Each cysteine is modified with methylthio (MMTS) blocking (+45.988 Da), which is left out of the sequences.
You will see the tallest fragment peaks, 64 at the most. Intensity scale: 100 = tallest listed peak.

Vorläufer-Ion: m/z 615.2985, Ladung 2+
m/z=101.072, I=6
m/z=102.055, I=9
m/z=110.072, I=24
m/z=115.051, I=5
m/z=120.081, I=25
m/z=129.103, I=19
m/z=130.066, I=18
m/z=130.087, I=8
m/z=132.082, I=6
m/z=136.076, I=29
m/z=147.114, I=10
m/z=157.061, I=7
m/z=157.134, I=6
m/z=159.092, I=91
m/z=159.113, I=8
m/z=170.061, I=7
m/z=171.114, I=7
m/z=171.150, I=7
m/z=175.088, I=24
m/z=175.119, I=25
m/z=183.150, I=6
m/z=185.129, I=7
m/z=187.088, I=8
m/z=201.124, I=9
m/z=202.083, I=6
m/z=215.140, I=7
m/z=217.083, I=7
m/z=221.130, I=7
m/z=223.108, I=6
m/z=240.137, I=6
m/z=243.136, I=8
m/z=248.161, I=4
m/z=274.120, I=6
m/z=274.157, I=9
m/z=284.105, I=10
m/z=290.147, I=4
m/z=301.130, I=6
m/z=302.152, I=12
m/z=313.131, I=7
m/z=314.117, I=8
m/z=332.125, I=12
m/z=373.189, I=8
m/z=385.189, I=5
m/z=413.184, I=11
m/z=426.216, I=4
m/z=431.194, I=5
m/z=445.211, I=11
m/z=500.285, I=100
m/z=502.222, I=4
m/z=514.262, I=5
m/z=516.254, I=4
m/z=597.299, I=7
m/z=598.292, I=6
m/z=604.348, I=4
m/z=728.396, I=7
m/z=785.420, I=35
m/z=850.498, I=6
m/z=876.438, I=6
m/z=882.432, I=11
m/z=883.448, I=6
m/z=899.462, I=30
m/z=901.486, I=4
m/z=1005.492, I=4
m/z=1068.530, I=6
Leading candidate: GSWNGIDPIDR 99%
Modified residues: none
Mass error: -1.0 ppm
Explained intensity: 43%
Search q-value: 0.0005
Source protein: Potassium-activated aldehyde dehydrogenase, mitochondrial (ALD4, P46367)
Location: 98-108
Observed mass: 1228.582 Da
Cleavage: one end was not made by the enzyme
Peak annotations: {"y4": 500.285, "immonium W": 159.092, "y7": 785.420, "y8": 899.462, "y1": 175.119, "y8-NH3": 882.432, "y5-H2O": 597.299, "b3-H2O": 313.131, "internal GI": 171.114, "y6": 728.396, "y5-NH3": 598.292, "internal SW": 274.120, "internal WN": 301.130, "y2": 290.147}

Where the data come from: The sample under study is from Saccharomyces cerevisiae. Experimental condition: material: mitochondria; method: Orbitrap Exploris 480, DDA positive mode. Protease for the digest: trypsin.